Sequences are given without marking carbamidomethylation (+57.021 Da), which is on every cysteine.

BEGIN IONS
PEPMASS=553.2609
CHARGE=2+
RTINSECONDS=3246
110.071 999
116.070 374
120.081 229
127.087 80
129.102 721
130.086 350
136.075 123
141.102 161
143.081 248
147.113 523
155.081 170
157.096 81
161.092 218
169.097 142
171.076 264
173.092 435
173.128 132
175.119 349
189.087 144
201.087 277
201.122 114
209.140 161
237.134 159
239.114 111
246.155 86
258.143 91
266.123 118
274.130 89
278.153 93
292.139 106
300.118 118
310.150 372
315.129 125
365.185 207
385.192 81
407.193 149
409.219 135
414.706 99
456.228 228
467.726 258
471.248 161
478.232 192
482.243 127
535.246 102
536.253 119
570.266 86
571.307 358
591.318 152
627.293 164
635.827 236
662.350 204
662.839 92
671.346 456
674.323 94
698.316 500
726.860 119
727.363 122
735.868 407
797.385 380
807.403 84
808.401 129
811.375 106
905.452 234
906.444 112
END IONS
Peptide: AENEALAMQ[Deamidated]K
Conf.: confident
Modified residues: deamidation on Q9
Calculated monoisotopic mass: 1104.5121 Da
Mass error: -4.4 ppm
Matched intensity: 24%
Bonds covered: 7 of 9
Protein: B-cell receptor-associated protein 31 (Bcap31, Q61335)
Taxon: Mus musculus
Precursor neutral mass: 1104.507 Da
Order not shown by the fragments: A1-E2, M8-Q9
Matched peaks: 129.102 = y1-H2O, 130.086 = y1-NH3, 147.113 = y1, 173.092 = a2, 201.087 = b2, 258.143 = y2-H2O, 315.129 = b3, 407.193 = y3, 478.232 = y4, 591.318 = y5, 662.350 = y6

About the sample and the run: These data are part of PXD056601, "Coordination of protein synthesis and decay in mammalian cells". The biological source of the sample is Mus musculus. The protein sample was treated with trypsin for digestion. The spectra come from Orbitrap Exploris 480, and fragmentation was by HCD.